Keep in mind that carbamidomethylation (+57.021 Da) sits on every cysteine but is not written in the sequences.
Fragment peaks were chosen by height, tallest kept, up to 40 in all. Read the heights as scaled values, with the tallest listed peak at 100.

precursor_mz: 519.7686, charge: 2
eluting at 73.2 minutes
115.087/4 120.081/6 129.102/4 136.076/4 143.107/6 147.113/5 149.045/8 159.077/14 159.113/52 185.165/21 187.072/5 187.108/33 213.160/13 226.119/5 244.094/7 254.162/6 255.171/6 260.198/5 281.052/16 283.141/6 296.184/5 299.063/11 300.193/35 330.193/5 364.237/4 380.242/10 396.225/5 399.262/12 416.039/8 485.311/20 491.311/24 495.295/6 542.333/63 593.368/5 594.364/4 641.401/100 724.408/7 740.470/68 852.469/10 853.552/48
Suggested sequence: DAGAMAYLVK
Assignment confidence: 80%
Peak assignments:
115.087/4[none] 120.081/6[none] 129.102/4[y1-H2O] 136.076/4[imm. Y] 143.107/6[none] 147.113/5[y1] 149.045/8[none] 159.077/14[a2] 159.113/52[none] 185.165/21[none] 187.072/5[b2] 187.108/33[none] 213.160/13[none] 226.119/5[none] 244.094/7[b3] 254.162/6[none] 255.171/6[none] 260.198/5[none] 281.052/16[none] 283.141/6[none] 296.184/5[none] 299.063/11[none] 300.193/35[none] 330.193/5[none] 364.237/4[none] 380.242/10[none] 396.225/5[none] 399.262/12[none] 416.039/8[none] 485.311/20[none] 491.311/24[none] 495.295/6[none] 542.333/63[none] 593.368/5[y5] 594.364/4[none] 641.401/100[none] 724.408/7[y6] 740.470/68[none] 852.469/10[y8] 853.552/48[none]

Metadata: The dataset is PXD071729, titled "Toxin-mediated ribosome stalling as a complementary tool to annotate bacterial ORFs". Sample species: Mycobacterium tuberculosis H37Rv. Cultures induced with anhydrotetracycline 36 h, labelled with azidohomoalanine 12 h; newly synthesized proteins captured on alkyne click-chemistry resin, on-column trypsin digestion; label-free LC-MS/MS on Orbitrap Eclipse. The digestion used trypsin. Spectrometer: Orbitrap Eclipse.